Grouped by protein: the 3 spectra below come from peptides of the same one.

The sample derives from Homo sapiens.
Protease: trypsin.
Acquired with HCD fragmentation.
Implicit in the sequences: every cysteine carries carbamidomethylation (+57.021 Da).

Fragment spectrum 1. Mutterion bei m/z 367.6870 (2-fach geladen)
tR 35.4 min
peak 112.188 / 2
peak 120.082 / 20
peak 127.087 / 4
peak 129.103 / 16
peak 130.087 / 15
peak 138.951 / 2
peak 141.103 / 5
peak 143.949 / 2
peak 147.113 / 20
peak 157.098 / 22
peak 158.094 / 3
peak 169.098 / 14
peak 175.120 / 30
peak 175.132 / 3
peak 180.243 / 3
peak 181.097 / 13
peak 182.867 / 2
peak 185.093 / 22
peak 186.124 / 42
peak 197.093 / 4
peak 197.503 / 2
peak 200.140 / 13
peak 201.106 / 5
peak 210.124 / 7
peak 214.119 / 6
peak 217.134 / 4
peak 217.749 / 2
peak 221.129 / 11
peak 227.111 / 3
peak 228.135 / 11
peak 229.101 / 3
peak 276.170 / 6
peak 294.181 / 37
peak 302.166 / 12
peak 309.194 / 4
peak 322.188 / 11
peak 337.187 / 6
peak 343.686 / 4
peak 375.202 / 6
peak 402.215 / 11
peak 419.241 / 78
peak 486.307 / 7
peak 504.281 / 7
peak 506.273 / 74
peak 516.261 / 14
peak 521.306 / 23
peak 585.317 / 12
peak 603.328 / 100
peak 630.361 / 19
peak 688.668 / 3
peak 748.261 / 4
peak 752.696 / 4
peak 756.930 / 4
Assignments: 120.082 = imm(F), 157.098 = PS-CO internal, 158.094 = y1-NH3, 175.120 = y1, 185.093 = PS internal, 201.106 = a2, 229.101 = b2, 302.166 = y5++, 322.188 = y2, 402.215 = y3-NH3, 419.241 = y3, 506.273 = y4, 585.317 = y5-H2O, 603.328 = y5
Plausible peptides:
- MPSPFR | 0.99

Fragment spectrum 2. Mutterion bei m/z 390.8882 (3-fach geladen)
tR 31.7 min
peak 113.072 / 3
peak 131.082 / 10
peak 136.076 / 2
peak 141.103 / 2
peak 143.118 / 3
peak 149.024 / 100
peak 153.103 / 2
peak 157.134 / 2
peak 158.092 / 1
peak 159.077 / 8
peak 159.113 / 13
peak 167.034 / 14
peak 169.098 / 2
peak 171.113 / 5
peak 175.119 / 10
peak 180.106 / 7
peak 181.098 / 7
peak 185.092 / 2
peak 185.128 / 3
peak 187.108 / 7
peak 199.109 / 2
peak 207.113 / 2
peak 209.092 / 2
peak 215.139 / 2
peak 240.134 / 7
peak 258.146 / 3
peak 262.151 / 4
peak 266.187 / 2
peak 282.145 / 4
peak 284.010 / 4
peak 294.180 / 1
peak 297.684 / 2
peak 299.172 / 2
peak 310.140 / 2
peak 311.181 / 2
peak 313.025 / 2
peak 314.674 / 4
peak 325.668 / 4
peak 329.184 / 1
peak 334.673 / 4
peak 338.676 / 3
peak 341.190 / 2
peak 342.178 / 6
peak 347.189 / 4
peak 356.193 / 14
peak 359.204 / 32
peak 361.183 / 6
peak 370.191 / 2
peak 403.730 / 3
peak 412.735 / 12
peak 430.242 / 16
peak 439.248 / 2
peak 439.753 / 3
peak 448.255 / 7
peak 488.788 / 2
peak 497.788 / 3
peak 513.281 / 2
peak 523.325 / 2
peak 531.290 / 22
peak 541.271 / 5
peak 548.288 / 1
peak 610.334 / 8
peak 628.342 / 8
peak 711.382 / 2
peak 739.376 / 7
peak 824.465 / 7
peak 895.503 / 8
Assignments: 131.082 = a2, 141.103 = AP-CO internal, 143.118 = VA-CO internal, 157.134 = AL-CO internal, 158.092 = y1-NH3, 159.077 = b2, 159.113 = SV-CO internal, 169.098 = AP internal, 171.113 = VA internal, 175.119 = y1, 180.106 = y3++, 181.098 = TP-H2O internal, 185.092 = PS internal, 185.128 = AL internal, 187.108 = SV internal, 199.109 = TP internal, 207.113 = y4-NH3++, 215.139 = LT internal, 240.134 = b3-H2O, 258.146 = b3, 262.151 = y2, 314.674 = y6++, 329.184 = b4, 341.190 = y3-H2O, 342.178 = y3-NH3, 356.193 = y7-H2O++, 359.204 = y3, 412.735 = y8-H2O++, 430.242 = y4, 448.255 = y9-H2O++, 497.788 = y10-H2O++, 513.281 = y5-H2O, 531.290 = y5, 610.334 = y6-H2O, 628.342 = y6, 711.382 = y7-H2O, 824.465 = y8-H2O, 895.503 = y9-H2O
Plausible peptides:
- ASVALTPTAPSR | 0.99

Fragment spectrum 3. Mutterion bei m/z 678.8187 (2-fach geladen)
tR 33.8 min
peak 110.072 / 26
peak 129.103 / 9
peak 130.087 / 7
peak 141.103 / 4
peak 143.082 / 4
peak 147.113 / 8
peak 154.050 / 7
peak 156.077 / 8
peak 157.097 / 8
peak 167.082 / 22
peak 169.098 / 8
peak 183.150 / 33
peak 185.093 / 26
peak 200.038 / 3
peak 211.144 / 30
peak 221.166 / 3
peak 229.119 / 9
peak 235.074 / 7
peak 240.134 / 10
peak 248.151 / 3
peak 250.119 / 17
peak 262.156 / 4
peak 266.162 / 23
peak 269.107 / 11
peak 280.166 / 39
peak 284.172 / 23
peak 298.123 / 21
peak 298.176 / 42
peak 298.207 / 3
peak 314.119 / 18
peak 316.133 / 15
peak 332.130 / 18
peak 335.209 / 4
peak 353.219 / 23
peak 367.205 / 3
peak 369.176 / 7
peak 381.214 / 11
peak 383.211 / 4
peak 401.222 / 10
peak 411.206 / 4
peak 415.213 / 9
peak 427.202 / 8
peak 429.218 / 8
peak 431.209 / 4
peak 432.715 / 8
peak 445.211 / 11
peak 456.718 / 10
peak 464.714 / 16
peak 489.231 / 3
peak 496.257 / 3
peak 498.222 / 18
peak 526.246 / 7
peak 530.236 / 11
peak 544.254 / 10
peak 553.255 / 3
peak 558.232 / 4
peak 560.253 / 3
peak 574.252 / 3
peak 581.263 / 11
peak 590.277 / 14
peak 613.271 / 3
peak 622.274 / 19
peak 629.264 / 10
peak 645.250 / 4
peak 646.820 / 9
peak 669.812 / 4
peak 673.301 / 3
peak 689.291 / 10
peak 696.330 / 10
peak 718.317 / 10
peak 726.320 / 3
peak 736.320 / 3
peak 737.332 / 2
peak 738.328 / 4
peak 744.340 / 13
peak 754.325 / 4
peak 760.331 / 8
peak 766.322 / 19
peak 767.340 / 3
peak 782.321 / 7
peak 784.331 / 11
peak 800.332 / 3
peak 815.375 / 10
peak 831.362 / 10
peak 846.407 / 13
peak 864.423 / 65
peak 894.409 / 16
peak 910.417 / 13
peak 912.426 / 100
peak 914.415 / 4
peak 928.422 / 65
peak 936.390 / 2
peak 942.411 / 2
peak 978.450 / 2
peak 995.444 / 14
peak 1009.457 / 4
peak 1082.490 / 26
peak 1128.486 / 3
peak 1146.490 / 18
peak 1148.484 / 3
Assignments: 110.072 = imm(H), 129.103 = y1-H2O, 130.087 = y1-NH3, 147.113 = y1, 183.150 = a2, 211.144 = b2, 240.134 = PAA internal, 266.162 = y2-H2O, 280.166 = b3-H2O, 284.172 = y2, 298.176 = b3, 314.119 = PSM[+15.9949]-H2O internal, 316.133 = M[+15.9949]PA internal, 332.130 = PSM[+15.9949] internal, 369.176 = PAAE internal, 381.214 = b4-CH4SO, 415.213 = y3, 427.202 = b4-H2O, 445.211 = b4, 456.718 = y8++, 498.222 = PAAEE internal, 526.246 = y4-H2O, 530.236 = y9++, 544.254 = y4, 590.277 = y11-CH4SO++, 613.271 = y11-H2O++, 622.274 = y11++, 629.264 = PAAEEM internal, 646.820 = precursor-CH4SO++, 669.812 = precursor-H2O++, 673.301 = y5, 726.320 = y6-H2O, 744.340 = y6, 815.375 = y7, 894.409 = y8-H2O, 912.426 = y8, 942.411 = b9, 1082.490 = y10-CH4SO, 1128.486 = y10-H2O, 1146.490 = y10
Plausible peptides:
- LPSM[+15.9949]PAAEEMHK | 0.95

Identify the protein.
Protein ITPRID2 (ITPRID2, P28290).

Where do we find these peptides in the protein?
MPSPFR (1038-1043), ASVALTPTAPSR (1151-1162), LPSMPAAEEMHK (1201-1212).

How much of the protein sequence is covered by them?
The sequence coverage is 30 of 1259 residues, equal to 2%.